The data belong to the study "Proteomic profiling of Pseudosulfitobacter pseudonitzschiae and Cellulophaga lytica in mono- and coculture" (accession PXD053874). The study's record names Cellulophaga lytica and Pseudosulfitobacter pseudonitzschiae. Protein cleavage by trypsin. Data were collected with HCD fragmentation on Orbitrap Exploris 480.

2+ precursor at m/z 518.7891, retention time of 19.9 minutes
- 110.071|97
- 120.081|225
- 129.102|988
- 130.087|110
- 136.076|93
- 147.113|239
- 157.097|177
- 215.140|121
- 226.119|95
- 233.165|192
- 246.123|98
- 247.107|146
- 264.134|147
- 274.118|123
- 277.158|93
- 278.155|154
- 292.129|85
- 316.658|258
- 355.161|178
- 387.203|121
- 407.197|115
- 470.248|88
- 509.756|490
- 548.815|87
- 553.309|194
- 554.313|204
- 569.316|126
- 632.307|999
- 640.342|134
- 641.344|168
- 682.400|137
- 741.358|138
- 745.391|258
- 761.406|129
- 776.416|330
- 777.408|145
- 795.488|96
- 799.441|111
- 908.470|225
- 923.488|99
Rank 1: LFTEAQVTK
Match probability: 90%
Also possible: none close
Elemental formula: C47H77N11O15 | Theoretical neutral mass: 1035.5601 Da | Explained intensity: 27% | Bonds covered: 3 of 8 | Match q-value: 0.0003 | Taxon: Cellulophaga lytica | Observed mass: 1035.564 Da | Order taken from the database: T3-T8
Marked peaks:
120.08  immonium F
129.10  y1-H2O
130.09  y1-NH3
147.11  y1
233.17  a2
776.42  y7
923.49  y8
Probably co-isolated: EIILVTGHR (2+, m/z 519.31): y4 470.25, y5 569.32, y6 682.40, y7 795.49